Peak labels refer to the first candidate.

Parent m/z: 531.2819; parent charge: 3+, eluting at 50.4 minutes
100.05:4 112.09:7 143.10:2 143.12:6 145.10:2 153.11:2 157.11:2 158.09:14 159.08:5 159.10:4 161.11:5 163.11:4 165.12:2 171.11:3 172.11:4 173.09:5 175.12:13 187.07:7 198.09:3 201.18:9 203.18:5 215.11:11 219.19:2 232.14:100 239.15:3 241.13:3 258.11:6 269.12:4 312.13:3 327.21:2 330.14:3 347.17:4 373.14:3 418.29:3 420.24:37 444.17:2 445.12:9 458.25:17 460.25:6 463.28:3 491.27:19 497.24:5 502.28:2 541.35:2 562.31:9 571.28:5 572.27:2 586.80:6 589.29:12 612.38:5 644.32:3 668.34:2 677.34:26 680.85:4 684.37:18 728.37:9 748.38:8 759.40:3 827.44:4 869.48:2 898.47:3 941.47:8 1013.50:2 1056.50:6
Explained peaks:
175.12	y1
232.14	y2
347.17	y3
460.25	y4
589.29	y5
458.25	y8^2
586.80	y11^2
420.24	b1
491.27	b2
562.31	b3
677.34	b4
748.38	b5
502.28	b7^2
680.85	b10^2
157.11	y1-18
158.09	y1-17
215.11	y2-17
330.14	y3-17
571.28	y5-18
728.37	y6-17
827.44	y7-17
898.47	y8-17
1013.50	y9-17
463.28	a2
143.12	AV-28 internal
159.08	AD-28 internal
171.11	AV internal
187.07	AD internal
258.11	AAD internal
327.21	AVR internal
112.09	R-17 immonium
Possible sequences:
1) [+304.2054]-DAADAVRELDGR (prob. 99%)
Mods: an iTRAQ 8-plex tag on the N-terminus
Molecular formula: C58[13C]7H110N21[15N]O24
Precursor mass error: -1.9 ppm
Share of listed intensity explained: 72%
Bonds covered: 10 of 11
Measured neutral mass: 1590.824 Da

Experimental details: Organism(s): Rattus rattus. Protein digestion was performed with trypsin. For these measurements the instrument was LTQ Orbitrap Velos and fragmentation was done by HCD.